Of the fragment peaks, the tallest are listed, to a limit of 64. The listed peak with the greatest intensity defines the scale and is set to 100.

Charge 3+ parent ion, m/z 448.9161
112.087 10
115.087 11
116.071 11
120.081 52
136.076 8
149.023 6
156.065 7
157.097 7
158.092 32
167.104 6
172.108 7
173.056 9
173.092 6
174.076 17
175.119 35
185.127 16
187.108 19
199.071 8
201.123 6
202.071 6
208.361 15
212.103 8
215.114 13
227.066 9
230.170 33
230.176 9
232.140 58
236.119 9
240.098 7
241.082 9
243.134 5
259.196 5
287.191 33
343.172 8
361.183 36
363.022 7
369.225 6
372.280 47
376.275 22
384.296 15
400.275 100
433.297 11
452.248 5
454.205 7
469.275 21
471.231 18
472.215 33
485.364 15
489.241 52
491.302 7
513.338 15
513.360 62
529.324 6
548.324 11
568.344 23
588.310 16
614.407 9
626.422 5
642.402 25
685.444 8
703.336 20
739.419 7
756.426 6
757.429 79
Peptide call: (+229.16)-GLLEDVQEGR - 0.99
Precursor mass error: +1.3 ppm; Matched intensity: 64%; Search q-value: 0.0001; From protein: Epiplakin (EPPK1, P58107); Residues: 1160-1169
Peak identities:
112.087 10 Imm-R-NH3
115.087 11 n/a
116.071 11 n/a
120.081 52 n/a
136.076 8 n/a
149.023 6 n/a
156.065 7 n/a
157.097 7 n/a
158.092 32 y1-NH3
167.104 6 n/a
172.108 7 n/a
173.056 9 n/a
173.092 6 n/a
174.076 17 n/a
175.119 35 y1
185.127 16 n/a
187.108 19 n/a
199.071 8 n/a
201.123 6 n/a
202.071 6 n/a
208.361 15 n/a
212.103 8 n/a
215.114 13 y2-NH3
227.066 9 n/a
230.170 33 whole tag
230.176 9 n/a
232.140 58 y2
236.119 9 y4-H2O²⁺
240.098 7 n/a
241.082 9 n/a
243.134 5 internal LE
259.196 5 a1
287.191 33 b1
343.172 8 y3-H2O
361.183 36 y3
363.022 7 n/a
369.225 6 n/a
372.280 47 a2
376.275 22 n/a
384.296 15 n/a
400.275 100 b2
433.297 11 n/a
452.248 5 n/a
454.205 7 n/a
469.275 21 n/a
471.231 18 y4-H2O
472.215 33 y4-NH3
485.364 15 a3
489.241 52 y4
491.302 7 n/a
513.338 15 n/a
513.360 62 b3
529.324 6 n/a
548.324 11 n/a
568.344 23 n/a
588.310 16 y5
614.407 9 a4
626.422 5 n/a
642.402 25 b4
685.444 8 n/a
703.336 20 y6
739.419 7 b5-H2O
756.426 6 n/a
757.429 79 b5

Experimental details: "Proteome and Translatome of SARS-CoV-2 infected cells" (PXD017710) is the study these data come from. Source organism: Homo sapiens. The proteins underwent trypsin digestion. The instrument was Q Exactive HF, and the fragmentation method was HCD.